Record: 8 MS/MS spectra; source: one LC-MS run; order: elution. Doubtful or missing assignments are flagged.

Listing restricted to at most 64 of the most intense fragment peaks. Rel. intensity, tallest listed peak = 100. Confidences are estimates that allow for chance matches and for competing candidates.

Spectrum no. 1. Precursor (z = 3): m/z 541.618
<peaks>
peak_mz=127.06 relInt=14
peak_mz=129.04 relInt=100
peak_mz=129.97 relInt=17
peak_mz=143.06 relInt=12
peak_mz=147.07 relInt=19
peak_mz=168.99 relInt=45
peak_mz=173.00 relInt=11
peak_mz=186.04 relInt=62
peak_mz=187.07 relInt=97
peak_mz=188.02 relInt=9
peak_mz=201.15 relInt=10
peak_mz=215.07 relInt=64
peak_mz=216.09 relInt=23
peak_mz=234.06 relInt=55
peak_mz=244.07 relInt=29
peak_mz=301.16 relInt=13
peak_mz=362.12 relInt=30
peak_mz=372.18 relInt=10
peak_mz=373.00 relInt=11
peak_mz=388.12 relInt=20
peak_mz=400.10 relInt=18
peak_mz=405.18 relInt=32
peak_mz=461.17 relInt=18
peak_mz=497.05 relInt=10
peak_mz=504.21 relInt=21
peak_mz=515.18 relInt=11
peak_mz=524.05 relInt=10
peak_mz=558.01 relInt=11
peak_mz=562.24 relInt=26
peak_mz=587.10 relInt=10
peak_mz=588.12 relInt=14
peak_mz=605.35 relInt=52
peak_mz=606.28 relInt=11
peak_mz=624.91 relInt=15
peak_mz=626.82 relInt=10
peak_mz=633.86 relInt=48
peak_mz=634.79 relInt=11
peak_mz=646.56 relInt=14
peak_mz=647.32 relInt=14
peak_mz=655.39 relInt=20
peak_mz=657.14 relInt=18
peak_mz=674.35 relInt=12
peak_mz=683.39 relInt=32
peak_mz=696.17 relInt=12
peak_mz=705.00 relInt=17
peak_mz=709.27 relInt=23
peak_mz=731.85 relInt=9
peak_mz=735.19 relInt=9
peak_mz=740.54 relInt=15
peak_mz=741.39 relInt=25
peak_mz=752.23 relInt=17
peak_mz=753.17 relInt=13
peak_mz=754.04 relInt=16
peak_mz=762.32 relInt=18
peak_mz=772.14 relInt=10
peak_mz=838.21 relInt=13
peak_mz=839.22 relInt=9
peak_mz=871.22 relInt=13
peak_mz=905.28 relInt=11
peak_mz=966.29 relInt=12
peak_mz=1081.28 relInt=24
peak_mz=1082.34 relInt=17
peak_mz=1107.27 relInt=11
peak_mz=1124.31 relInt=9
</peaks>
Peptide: VDVGKDQEFTVK(+43.01)SK (confidence 0.70); or VDVGK(+43.01)DQEFTVKSK (confidence 0.20)
Measured neutral mass: 1621.832 Da
Fragment matches (top candidate):
  129.04 y1-H2O+
  147.07 y1+
  186.04 b4++
  187.07 a2+
  215.07 b2+
  234.06 y2+
  372.18 b7++
  388.12 y3-NH3+
  405.18 y3+
  504.21 y4+
  605.35 y5+
  606.28 y5+ isotope
  626.82 y10++
  655.39 y11++
  705.00 y12++
  762.32 y13++

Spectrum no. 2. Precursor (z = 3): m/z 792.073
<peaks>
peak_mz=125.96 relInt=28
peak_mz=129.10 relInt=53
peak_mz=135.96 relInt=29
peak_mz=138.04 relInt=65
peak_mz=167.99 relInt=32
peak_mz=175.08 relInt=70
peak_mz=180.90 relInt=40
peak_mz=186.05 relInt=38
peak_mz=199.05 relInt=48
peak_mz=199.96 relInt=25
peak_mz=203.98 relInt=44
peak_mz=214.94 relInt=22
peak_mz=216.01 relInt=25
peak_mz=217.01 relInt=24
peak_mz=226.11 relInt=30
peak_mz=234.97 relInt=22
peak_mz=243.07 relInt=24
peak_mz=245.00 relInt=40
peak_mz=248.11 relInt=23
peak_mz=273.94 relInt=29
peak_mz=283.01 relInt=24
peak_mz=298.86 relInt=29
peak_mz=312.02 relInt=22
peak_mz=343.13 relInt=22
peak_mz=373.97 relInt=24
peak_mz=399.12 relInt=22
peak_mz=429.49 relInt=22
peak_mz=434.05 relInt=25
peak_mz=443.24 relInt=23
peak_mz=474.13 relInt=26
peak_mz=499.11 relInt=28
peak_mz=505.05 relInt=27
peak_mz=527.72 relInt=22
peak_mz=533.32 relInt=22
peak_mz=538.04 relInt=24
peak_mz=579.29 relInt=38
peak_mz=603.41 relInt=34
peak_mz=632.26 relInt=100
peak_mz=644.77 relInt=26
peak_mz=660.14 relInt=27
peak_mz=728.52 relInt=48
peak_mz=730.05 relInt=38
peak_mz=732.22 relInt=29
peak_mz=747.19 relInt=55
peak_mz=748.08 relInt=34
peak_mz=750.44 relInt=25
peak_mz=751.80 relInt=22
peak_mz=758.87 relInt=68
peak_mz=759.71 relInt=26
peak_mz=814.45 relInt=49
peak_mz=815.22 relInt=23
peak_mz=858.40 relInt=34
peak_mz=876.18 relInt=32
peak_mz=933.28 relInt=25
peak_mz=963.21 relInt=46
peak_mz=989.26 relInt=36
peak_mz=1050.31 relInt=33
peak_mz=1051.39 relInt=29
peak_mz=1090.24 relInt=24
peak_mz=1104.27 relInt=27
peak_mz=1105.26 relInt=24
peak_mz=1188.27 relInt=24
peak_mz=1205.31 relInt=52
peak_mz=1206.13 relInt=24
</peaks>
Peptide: M(+15.99)PSGK(+43.01)VAQPTITDNKDGTVTVR (confidence 0.40)
Measured neutral mass: 2373.197 Da
Fragment matches:
  175.08 y1+
  245.00 b2+
  273.94 y2+
  373.97 y7++
  429.49 b8++
  474.13 y4+
  603.41 y11++
  632.26 y6+
  660.14 y12++
  730.05 b7+
  747.19 y7+
  748.08 y7+ isotope
  750.44 b14++
  758.87 y14++
  814.45 b15++
  858.40 y16++ or b8+
  989.26 y9+
  1104.27 y10+
  1205.31 y11+
  1206.13 y11+ isotope

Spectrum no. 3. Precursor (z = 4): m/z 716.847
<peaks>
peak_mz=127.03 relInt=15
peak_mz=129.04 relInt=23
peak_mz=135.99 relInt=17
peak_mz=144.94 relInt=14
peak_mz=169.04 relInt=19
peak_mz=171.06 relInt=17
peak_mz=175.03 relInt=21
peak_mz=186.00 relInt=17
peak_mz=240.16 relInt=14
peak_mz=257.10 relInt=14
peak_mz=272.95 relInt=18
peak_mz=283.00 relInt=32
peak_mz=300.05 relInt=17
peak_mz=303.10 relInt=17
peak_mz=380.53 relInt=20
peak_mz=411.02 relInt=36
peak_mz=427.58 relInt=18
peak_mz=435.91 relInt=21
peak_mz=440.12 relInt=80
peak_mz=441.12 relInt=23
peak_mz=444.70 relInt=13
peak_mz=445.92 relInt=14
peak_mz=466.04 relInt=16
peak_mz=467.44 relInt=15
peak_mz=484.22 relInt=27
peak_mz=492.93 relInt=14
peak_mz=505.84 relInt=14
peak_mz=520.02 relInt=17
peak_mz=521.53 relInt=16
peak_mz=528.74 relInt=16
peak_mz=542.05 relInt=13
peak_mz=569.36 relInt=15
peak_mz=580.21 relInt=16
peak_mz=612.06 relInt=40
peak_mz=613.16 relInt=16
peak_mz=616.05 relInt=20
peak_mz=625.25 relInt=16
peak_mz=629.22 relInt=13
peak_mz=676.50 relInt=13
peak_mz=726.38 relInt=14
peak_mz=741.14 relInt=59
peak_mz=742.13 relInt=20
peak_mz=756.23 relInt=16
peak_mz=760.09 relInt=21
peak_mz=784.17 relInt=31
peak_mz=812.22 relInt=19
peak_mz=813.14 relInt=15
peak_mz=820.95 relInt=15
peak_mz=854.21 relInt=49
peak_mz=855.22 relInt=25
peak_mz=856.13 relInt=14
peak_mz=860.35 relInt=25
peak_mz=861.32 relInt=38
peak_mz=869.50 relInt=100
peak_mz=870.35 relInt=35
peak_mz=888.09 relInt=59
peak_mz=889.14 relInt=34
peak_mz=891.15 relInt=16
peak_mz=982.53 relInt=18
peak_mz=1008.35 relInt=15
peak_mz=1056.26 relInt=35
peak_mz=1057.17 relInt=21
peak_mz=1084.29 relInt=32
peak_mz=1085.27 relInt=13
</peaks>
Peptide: unassigned
Measured neutral mass: 2863.359 Da

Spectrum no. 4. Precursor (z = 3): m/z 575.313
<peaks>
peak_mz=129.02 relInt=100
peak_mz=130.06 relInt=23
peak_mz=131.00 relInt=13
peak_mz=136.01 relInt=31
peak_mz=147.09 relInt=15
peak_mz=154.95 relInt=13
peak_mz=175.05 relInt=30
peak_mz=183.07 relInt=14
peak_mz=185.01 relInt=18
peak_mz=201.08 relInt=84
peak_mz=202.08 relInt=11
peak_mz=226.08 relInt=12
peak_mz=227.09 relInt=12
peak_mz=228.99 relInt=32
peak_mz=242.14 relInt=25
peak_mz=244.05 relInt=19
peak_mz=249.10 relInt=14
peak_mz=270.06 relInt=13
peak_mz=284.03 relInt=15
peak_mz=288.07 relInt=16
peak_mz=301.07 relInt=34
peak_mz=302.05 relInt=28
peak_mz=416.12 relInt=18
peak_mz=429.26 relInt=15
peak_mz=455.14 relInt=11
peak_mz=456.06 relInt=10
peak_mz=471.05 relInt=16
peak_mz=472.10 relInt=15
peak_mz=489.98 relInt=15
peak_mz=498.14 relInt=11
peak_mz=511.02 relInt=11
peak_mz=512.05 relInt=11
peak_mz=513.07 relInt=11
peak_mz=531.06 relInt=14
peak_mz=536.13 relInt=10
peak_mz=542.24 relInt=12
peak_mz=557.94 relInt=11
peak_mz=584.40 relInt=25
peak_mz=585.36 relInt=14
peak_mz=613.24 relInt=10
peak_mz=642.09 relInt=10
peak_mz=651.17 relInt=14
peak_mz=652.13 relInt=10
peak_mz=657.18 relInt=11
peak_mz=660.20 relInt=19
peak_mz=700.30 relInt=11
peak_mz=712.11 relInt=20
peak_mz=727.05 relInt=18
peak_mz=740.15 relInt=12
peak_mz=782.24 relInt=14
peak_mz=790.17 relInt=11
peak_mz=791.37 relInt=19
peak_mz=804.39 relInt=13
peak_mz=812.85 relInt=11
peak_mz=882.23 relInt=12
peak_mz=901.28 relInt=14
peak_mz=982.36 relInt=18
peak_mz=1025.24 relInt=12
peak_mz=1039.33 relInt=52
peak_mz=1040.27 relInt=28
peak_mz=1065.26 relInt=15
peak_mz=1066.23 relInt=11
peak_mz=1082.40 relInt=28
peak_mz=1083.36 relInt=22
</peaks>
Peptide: VEGDLKGPEVDIK(+43.01)GPK (confidence 0.40); or VEGDLKGPEVDLK(+43.01)GPK (confidence 0.40); or VEGDLK(+43.01)GPEVDIKGPK (confidence 0.05)
Measured neutral mass: 1722.917 Da
Fragment matches (top candidate):
  129.02 y1-H2O+
  147.09 y1+
  201.08 a2+
  226.08 y2-H2O+
  227.09 y2-NH3+
  228.99 b2+
  244.05 y2+
  301.07 y3+
  542.24 y10++ or y15+++
  642.09 b6+
  700.30 y6+
  812.85 y15++
  1082.40 y10+
  1083.36 y10+ isotope

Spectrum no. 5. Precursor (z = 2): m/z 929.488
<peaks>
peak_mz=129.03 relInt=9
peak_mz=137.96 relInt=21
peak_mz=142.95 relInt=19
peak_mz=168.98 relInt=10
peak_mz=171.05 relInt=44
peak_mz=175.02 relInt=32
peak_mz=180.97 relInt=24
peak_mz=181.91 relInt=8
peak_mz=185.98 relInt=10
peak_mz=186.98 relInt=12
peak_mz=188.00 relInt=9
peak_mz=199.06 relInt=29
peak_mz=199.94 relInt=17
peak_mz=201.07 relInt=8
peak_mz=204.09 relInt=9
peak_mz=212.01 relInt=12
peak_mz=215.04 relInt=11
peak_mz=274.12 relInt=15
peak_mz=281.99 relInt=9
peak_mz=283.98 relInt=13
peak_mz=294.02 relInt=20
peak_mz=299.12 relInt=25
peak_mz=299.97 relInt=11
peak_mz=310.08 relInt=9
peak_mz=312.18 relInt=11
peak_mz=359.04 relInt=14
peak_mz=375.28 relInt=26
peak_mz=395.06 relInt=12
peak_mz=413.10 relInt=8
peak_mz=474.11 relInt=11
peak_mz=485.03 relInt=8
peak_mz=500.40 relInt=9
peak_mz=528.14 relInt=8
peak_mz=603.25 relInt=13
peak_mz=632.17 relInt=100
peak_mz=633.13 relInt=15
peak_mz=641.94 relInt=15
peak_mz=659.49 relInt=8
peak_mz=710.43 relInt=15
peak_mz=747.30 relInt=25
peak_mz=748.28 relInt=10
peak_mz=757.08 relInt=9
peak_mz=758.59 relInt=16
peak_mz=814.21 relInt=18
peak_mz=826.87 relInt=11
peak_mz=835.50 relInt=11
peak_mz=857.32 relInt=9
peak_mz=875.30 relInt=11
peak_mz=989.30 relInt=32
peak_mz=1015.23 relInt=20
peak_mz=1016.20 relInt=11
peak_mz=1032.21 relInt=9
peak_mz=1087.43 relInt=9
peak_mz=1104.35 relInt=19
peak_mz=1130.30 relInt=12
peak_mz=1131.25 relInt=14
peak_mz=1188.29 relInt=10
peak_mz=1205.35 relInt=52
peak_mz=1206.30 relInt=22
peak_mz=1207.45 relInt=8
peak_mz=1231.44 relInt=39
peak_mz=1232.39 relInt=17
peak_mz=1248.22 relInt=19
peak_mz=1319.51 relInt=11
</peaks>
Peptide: no peptide assigned
Measured neutral mass: 1856.961 Da

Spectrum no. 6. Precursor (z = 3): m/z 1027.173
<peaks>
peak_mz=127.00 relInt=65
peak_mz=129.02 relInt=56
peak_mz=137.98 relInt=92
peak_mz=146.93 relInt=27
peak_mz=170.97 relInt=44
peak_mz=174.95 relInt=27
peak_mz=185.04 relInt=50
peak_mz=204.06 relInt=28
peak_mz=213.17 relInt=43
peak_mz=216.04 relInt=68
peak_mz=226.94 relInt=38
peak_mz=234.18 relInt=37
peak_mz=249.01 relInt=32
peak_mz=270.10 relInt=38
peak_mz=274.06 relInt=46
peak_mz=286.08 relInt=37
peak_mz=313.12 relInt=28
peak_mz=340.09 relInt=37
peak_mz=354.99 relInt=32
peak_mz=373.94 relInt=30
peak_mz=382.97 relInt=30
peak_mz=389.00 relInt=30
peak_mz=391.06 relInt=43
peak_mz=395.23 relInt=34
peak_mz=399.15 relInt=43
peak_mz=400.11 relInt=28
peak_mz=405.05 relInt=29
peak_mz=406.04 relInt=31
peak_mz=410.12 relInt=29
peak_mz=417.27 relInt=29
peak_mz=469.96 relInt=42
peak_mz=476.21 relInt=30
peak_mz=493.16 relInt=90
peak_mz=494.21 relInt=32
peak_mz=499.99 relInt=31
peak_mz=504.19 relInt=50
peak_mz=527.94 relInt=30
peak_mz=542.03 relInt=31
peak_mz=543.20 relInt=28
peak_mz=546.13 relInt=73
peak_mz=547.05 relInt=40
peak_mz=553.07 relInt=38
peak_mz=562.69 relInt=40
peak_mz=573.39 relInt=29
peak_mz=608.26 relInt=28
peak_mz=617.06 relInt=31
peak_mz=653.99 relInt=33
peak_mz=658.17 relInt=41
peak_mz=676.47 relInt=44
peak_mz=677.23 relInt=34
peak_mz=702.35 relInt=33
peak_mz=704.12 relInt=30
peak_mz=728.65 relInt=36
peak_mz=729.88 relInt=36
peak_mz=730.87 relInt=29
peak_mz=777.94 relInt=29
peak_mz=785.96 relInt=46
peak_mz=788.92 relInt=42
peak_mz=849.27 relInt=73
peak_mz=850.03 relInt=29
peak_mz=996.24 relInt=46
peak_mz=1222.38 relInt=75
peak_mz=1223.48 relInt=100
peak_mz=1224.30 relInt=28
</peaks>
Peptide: none found
Measured neutral mass: 3078.497 Da

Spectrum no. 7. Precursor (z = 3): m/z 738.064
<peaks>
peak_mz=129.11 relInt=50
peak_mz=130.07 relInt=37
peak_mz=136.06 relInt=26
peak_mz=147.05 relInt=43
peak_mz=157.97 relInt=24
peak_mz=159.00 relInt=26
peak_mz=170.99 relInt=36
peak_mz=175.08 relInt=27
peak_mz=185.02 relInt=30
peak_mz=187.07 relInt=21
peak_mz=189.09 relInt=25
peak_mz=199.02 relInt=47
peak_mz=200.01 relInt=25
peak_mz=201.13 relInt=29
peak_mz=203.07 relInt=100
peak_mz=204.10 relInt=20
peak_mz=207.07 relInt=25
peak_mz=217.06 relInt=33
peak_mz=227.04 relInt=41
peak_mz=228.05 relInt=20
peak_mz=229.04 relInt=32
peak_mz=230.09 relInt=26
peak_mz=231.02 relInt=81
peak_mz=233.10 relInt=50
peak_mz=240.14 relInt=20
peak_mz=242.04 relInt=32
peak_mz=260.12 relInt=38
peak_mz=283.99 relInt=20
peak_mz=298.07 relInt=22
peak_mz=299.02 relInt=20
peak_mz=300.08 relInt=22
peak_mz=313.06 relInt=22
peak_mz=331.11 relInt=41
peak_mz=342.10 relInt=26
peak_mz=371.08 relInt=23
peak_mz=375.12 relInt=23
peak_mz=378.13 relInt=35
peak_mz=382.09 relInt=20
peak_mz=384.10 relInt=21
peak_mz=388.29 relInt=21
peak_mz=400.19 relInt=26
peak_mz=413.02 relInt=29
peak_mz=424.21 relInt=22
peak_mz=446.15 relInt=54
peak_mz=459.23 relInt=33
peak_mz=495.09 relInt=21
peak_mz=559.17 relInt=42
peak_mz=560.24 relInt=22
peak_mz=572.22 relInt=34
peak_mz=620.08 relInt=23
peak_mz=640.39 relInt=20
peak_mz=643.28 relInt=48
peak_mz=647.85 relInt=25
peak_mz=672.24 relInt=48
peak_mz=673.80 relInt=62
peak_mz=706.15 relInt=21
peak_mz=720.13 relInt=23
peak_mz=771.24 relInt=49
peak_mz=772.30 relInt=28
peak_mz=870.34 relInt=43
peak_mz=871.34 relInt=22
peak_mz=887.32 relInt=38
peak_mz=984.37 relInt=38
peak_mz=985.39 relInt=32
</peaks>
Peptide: LGAASLGSDDPETQVVLIN(+0.98)AIK (confidence 0.99)
Calculated monoisotopic mass: 2211.1634 Da | Bonds covered: 13 of 21 | Measured neutral mass: 2211.170 Da | Residues whose order the peaks leave open: L1-G2, L6-D10, E12-Q14
Fragment matches:
  147.05 y1+
  170.99 b2+
  242.04 b3+
  260.12 y2+
  313.06 b4+
  331.11 y3+
  382.09 b5-H2O+
  400.19 b5+
  446.15 y4+
  495.09 b6-H2O+
  559.17 y5+
  672.24 y6+
  771.24 b16++ or y7+
  870.34 y8+
  871.34 y8+ isotope
  887.32 b10+
  984.37 b11+

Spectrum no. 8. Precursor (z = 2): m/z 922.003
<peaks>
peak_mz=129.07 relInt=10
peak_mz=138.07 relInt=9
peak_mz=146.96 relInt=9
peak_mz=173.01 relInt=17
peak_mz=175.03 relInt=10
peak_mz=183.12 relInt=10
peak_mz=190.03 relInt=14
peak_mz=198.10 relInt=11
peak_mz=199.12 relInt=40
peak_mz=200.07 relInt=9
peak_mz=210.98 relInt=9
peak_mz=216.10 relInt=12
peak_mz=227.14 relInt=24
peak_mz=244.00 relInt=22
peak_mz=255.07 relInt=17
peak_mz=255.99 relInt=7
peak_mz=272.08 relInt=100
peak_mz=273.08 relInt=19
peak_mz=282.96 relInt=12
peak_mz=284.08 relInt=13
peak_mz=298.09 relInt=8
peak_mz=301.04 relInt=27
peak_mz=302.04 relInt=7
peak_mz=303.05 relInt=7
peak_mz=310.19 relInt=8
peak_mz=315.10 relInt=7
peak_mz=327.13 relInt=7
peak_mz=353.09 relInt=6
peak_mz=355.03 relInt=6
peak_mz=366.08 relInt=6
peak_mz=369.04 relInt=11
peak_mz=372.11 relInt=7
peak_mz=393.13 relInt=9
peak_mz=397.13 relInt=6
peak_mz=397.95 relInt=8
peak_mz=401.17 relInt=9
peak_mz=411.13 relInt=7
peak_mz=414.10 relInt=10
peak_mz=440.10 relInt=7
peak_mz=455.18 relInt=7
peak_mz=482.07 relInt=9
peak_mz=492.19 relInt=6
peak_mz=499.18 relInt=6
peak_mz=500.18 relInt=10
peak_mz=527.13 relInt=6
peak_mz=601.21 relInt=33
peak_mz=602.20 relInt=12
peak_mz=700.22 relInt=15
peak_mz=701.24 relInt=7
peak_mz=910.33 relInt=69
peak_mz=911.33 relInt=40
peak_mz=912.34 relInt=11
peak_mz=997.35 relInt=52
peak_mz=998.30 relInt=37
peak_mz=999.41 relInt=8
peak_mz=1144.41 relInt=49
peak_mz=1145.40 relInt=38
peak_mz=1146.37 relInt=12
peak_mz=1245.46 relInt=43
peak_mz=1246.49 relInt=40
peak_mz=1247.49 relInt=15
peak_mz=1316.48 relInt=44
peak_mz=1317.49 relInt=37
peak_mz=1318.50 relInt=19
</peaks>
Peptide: LLGN(+0.98)QATFSPIVTVEPR (confidence 0.65); or LLGNQ(+0.98)ATFSPIVTVEPR (confidence 0.25)
Measured neutral mass: 1841.991 Da
Fragment matches (top candidate):
  175.03 y1+
  199.12 a2+
  227.14 b2+
  272.08 y2+
  284.08 b3+
  401.17 y3+
  482.07 y4-H2O+
  500.18 y4+
  527.13 b5+
  601.21 y5+
  602.20 y5+ isotope
  700.22 y6+
  701.24 y6+ isotope
  910.33 y8+
  911.33 y8+ isotope
  997.35 y9+
  998.30 y9+ isotope
  1144.41 y10+
  1145.40 y10+ isotope
  1245.46 y11+
  1246.49 y11+ isotope
  1316.48 y12+
  1317.49 y12+ isotope

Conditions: The biological material was derived from Homo sapiens. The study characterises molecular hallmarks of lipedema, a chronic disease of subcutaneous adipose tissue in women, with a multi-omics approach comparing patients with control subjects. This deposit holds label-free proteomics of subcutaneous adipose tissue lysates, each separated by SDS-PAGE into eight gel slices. Sample details: run type: fraction series; material: subcutaneous adipose tissue; fraction: gel slice 1. Proteins were cut into peptides with trypsin. Acquisition was done on Orbitrap Fusion Lumos. Fragment m/z values are accurate only to about 0.5.